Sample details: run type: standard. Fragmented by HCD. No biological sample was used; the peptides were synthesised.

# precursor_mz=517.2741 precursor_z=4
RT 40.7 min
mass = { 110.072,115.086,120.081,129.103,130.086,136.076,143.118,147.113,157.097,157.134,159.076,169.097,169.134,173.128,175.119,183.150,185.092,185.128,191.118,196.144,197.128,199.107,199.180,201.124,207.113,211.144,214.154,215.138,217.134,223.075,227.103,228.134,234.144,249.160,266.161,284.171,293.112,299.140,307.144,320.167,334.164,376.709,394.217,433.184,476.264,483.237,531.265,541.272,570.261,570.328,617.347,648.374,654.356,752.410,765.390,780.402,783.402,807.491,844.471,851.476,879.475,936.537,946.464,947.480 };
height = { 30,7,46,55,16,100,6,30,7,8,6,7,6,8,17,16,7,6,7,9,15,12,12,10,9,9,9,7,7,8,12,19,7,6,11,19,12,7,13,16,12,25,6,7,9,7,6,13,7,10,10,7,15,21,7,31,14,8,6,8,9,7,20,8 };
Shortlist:
1) YYRSPLVQIYEIEQHK	secure, 99%
Modified residues: none
Formula: C96H144N24O27
Monoisotopic mass: 2065.0633 Da
Precursor mass error: +1.9 ppm
Explained intensity: 49%
Backbone bonds with an ion: 11 of 15
Precursor neutral mass: 2065.067 Da
Order taken from the database: Y1-R3, Q8-I9, E13-Q14
Peak identities:
| m/z | ion |
|---|---|
| 136.076 | imm. Y |
| 129.103 | y1-H2O |
| 780.402 | b6 |
| 147.113 | y1 |
| 110.072 | imm. H |
| 752.410 | a6 |
| 946.464 | y7 |
| 284.171 | y2 |
| 130.086 | y1-NH3 |
| 654.356 | y5 |
| 783.402 | y6 |
| 541.272 | y4 |
| 334.164 | b5++ |
| 266.161 | y2-H2O |
| 879.475 | b7 |
| 851.476 | a7 |
| 483.237 | b3 |
| 765.390 | y6-H2O |
| 570.261 | b4 |
| 299.140 | a2 |
| 394.217 | y3-H2O |